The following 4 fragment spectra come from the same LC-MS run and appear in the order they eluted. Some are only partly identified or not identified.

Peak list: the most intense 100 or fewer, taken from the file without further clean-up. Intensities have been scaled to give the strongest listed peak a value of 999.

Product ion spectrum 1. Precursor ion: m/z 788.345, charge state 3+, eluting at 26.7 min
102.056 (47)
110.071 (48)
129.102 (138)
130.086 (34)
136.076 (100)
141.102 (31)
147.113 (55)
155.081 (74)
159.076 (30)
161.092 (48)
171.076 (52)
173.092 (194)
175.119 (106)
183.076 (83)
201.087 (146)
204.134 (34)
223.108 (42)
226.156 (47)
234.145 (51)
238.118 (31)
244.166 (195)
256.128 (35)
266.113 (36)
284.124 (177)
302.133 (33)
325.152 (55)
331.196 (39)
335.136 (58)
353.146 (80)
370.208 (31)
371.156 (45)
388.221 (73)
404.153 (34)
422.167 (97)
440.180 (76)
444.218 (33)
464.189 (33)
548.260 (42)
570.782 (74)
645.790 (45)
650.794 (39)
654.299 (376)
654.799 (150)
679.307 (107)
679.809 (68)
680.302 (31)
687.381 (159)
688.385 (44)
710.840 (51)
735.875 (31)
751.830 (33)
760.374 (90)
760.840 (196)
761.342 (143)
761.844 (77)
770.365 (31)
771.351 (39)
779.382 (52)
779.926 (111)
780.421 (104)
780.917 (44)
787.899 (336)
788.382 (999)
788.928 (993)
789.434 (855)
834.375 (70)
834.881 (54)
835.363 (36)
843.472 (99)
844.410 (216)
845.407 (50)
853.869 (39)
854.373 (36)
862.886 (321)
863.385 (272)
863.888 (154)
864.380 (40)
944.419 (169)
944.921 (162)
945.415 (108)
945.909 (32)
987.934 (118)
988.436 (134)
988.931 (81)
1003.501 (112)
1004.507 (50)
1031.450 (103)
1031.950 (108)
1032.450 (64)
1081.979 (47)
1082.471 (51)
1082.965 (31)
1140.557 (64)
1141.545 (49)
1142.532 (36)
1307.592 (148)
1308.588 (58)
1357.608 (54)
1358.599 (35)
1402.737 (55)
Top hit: EATSSYGFYGC[Carbamidomethyl]HC[Carbamidomethyl]GVGGK[Carbamidomethyl]GSPK (probable)
Molecular formula: C100H147N29O34S2
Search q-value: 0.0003
Labelled peaks: 147.113 y1; 244.166 y2; 331.196 y3; 388.221 y4; 687.381 y7; 843.472 y9; 1003.501 y10; 1140.557 y11; 570.782 y11^2; 650.794 y12^2; 1357.608 y13; 679.307 y13^2; 760.840 y14^2; 834.375 y15^2; 862.886 y16^2; 944.419 y17^2; 987.934 y18^2; 1031.450 y19^2; 1081.979 y20^2; 201.087 b2; 302.133 b3; 129.102 y1-H2O; 130.086 y1-NH3; 226.156 y2-H2O; 370.208 y4-H2O; 751.830 y14-H2O^2; 853.869 y16-H2O^2; 183.076 b2-H2O; 284.124 b3-H2O; 371.156 b4-H2O; 102.056 a1; 173.092 a2; 110.071 imm H; 136.076 imm Y; 679.809 y13^2 iso1; 688.385 y7 iso1; 761.342 y14^2 iso1; 761.844 y14^2 iso2; 834.881 y15^2 iso1; 854.373 y16-H2O^2 iso1; 863.385 y16^2 iso1; 863.888 y16^2 iso2; 944.921 y17^2 iso1; 945.415 y17^2 iso2; 945.909 y17^2 iso3; 988.436 y18^2 iso1; 988.931 y18^2 iso2; 1004.507 y10 iso1; 1031.950 y19^2 iso1; 1032.450 y19^2 iso2; 1358.599 y13 iso1

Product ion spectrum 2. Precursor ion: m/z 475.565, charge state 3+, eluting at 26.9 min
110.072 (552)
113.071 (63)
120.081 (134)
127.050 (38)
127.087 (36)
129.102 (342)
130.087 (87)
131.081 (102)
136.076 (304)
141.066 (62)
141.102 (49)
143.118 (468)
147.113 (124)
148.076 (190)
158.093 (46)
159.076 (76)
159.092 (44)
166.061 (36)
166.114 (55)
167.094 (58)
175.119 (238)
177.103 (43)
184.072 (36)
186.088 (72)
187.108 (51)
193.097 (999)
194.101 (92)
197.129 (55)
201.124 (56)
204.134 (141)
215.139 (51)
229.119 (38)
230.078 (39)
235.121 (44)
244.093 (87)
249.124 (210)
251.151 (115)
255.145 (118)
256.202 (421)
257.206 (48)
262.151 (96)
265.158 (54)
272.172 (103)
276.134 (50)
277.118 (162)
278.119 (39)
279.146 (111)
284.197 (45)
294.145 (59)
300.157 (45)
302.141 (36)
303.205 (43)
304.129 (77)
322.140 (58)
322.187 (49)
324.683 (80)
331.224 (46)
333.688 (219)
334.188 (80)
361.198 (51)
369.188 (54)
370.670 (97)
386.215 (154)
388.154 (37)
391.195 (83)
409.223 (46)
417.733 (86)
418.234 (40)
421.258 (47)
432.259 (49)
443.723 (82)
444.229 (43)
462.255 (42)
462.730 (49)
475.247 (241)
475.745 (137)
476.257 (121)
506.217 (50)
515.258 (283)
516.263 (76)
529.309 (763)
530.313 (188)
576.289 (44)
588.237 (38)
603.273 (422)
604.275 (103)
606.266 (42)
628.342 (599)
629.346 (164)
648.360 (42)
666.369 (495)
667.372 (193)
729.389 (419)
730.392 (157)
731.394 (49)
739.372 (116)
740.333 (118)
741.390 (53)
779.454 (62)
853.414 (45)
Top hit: [Carbamidomethyl]-TNDLALHPDESR (likely)
Labelled peaks: 175.119 y1; 262.151 y2; 391.195 y3; 506.217 y4; 603.273 y5; 302.141 y5^2; 740.333 y6; 370.670 y6^2; 853.414 y7; 462.730 y8^2; 159.076 b1; 158.093 y1-NH3; 131.081 a1; 110.072 imm H; 604.275 y5 iso1

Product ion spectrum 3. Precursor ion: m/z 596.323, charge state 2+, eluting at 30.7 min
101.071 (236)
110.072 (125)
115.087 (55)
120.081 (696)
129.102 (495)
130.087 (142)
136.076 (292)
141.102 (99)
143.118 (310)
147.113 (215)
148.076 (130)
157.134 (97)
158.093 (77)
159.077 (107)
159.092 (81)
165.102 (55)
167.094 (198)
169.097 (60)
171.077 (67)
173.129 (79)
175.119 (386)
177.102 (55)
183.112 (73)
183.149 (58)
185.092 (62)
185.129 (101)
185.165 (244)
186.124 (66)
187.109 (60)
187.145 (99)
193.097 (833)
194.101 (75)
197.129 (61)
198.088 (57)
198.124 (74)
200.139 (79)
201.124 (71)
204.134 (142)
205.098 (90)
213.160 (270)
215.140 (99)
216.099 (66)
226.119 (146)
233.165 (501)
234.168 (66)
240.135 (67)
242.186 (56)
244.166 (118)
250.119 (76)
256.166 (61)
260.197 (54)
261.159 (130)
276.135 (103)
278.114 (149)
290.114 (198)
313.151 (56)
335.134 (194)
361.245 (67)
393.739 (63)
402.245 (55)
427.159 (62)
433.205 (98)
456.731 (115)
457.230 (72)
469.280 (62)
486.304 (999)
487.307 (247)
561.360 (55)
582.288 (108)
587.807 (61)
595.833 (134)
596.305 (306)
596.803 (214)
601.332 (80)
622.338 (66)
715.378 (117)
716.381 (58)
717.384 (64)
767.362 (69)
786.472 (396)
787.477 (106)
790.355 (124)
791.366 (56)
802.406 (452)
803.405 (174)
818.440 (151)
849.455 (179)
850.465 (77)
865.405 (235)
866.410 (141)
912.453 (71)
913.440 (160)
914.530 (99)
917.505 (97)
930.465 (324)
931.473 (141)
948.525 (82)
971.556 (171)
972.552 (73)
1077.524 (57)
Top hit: [Carbamidomethyl]-YGGAPQSLTLK (likely)
Labelled peaks: 147.113 y1; 260.197 y2; 361.245 y3; 561.360 y5; 786.472 y7; 393.739 y7^2; 914.530 y9; 971.556 y10; 278.114 b2; 335.134 b3; 129.102 y1-H2O; 130.087 y1-NH3; 242.186 y2-H2O; 193.097 a1; 250.119 a2; 587.807 parent-NH3^2; 226.119 int. GAP; 313.151 int. PQS; 101.071 imm Q; 136.076 imm Y; 194.101 a1 iso1; 787.477 y7 iso1; 972.552 y10 iso1

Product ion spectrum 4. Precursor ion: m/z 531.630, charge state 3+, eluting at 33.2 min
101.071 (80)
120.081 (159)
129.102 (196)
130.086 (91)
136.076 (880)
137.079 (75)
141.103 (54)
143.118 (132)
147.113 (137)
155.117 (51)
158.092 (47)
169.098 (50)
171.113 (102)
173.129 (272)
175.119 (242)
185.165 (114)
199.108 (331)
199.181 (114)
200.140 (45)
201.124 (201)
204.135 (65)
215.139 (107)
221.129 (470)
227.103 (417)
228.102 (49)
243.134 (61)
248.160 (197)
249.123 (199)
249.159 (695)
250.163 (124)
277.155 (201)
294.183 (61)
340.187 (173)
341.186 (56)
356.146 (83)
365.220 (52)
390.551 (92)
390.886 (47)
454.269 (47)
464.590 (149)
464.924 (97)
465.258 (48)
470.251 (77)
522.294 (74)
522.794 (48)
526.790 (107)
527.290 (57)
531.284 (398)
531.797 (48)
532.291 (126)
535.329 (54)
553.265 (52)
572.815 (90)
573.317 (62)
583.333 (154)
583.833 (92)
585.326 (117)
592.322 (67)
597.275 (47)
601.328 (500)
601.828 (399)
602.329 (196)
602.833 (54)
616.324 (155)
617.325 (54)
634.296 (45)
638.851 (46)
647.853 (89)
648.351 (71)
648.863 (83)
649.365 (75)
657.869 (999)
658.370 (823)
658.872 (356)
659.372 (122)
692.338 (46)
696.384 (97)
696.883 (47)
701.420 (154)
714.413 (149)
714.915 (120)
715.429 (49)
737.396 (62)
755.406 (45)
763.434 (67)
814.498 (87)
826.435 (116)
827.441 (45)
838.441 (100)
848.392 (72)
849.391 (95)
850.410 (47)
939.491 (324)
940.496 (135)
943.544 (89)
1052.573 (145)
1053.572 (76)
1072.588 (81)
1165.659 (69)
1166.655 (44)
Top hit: LSPELLTTGRFETK at M+1 (confident)
Molecular formula: C71H118N18O23
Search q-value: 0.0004
Labelled peaks: 147.113 y1; 248.160 y2; 737.396 y6; 838.441 y7; 939.491 y8; 470.251 y8^2; 1052.573 y9; 526.790 y9^2; 1165.659 y10; 583.333 y10^2; 647.853 y11^2; 696.384 y12^2; 464.590 y12^3; 201.124 b2; 129.102 y1-H2O; 130.086 y1-NH3; 638.851 y11-H2O^2; 522.294 b5-H2O; 173.129 a2; 340.187 int. PEL; 120.081 imm F; 464.924 y12^3 iso1; 465.258 y12^3 iso2; 527.290 y9^2 iso1; 583.833 y10^2 iso1; 648.351 y11^2 iso1; 696.883 y12^2 iso1; 940.496 y8 iso1; 1053.572 y9 iso1; 1166.655 y10 iso1

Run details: Origin (species): Equus caballus. Recorded for this sample: material: embryo (conceptus). Digestion protease: trypsin. How were the spectra acquired? On Q Exactive HF, using HCD.